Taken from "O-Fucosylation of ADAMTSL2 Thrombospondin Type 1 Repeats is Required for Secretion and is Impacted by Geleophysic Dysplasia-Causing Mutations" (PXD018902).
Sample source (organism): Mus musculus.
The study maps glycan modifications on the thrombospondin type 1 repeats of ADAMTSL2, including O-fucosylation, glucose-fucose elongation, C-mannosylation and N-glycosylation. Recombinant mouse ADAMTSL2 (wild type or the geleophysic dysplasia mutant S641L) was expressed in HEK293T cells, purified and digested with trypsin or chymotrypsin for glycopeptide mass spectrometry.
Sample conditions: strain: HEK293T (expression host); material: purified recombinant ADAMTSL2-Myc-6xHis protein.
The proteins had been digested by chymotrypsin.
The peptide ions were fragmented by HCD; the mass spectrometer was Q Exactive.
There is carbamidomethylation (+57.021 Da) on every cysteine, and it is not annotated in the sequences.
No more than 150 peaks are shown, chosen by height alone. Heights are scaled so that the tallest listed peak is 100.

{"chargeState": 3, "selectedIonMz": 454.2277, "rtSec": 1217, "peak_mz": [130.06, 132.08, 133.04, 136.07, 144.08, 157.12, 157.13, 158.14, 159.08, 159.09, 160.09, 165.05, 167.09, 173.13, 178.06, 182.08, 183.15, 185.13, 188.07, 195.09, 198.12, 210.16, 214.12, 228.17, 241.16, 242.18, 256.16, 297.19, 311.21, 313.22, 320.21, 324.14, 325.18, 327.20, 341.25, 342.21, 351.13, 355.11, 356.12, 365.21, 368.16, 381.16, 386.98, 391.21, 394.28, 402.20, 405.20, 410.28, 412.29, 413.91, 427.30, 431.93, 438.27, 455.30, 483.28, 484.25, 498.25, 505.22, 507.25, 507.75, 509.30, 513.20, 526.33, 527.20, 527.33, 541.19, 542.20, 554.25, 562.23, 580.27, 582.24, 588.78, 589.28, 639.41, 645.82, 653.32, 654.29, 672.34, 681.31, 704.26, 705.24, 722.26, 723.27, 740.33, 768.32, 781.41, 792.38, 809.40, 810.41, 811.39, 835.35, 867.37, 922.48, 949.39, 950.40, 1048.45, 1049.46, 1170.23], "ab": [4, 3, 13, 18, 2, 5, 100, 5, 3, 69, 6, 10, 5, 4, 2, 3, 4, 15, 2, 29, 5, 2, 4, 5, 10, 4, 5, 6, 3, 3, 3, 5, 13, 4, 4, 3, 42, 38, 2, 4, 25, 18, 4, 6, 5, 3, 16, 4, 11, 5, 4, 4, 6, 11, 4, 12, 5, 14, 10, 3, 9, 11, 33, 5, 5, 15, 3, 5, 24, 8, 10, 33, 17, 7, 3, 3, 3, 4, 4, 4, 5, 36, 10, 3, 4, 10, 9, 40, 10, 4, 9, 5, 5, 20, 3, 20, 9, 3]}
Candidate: AIKVNLCGHWY
Probability: 0.99
Other possibilities: n/a
Precursor error: -10.6 ppm | Share of listed intensity explained: 65% | Cleavages seen: 9 of 10 | Source protein: ADAMTS-like protein 2 (Adamtsl2, Q7TSK7) | Position in protein: 933-943 | Organism: Mus musculus | Observed mass: 1359.661 Da | Residues whose order the peaks leave open: A1-I2
Ion assignments:
133.04 → C(cam) immonium
136.07 → Y immonium
157.13 → a2
158.14 → a2 M+1
159.09 → W immonium
160.09 → W immonium M+1
167.09 → GH-CO internal
182.08 → y1
185.13 → b2
195.09 → GH internal
214.12 → VN internal
228.17 → KV internal
242.18 → IK internal
311.21 → b6-H2O 2+
313.22 → b3
320.21 → b6 2+
324.14 → HW internal
327.20 → VNL internal
342.21 → KVN internal
355.11 → CGH internal
356.12 → CGH internal M+1
368.16 → y2
381.16 → GHW internal
394.28 → b4-H2O
412.29 → b4
455.30 → IKVN internal
505.22 → y3
509.30 → b5-NH3
526.33 → b5
541.19 → CGHW internal
542.20 → CGHW internal M+1
562.23 → y4
580.27 → y9-NH3 2+
588.78 → y9 2+
589.28 → y9 2+ M+1
639.41 → b6
722.26 → y5
723.27 → y5 M+1
835.35 → y6
949.39 → y7
950.40 → y7 M+1
1048.45 → y8
1049.46 → y8 M+1